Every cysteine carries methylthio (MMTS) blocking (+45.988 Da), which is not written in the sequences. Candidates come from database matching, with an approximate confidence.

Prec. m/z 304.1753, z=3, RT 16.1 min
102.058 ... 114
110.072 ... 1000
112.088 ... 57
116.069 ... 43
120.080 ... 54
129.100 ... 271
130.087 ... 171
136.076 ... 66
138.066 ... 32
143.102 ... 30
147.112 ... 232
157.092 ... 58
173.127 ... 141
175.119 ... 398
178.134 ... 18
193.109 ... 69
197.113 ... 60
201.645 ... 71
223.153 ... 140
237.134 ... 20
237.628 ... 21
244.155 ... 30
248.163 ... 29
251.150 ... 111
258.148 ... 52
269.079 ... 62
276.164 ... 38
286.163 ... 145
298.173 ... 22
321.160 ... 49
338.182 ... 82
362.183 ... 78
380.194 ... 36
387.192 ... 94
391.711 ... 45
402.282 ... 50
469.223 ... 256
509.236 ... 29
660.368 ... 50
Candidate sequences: {"HIEEVRK": "90%"}
Modified residues: none | Molecular formula: C39H67N13O12 | Mass error: +0.9 ppm | Intensity explained: 47% | Protein's organism: Gallus gallus | Order not shown by the fragments: H1-I2, V5-R6
Annotation: imm H (110.07) | imm R-NH3 (112.09) | y1-NH3 (130.09) | y1 (147.11) | y3 2+ (201.65) | a2 (223.15) | b2 (251.15) | p-H2O 3+ (298.17) | b3-H2O (362.18) | b3 (380.19) | y3 (402.28) | b4 (509.24) | y5 (660.37)

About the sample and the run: Derived from Gallus gallus. Sample conditions: strain: specific-pathogen-free White Leghorn; material: spleen; time: 4 days post-infection. The protease used was trypsin. Spectra from Q Exactive.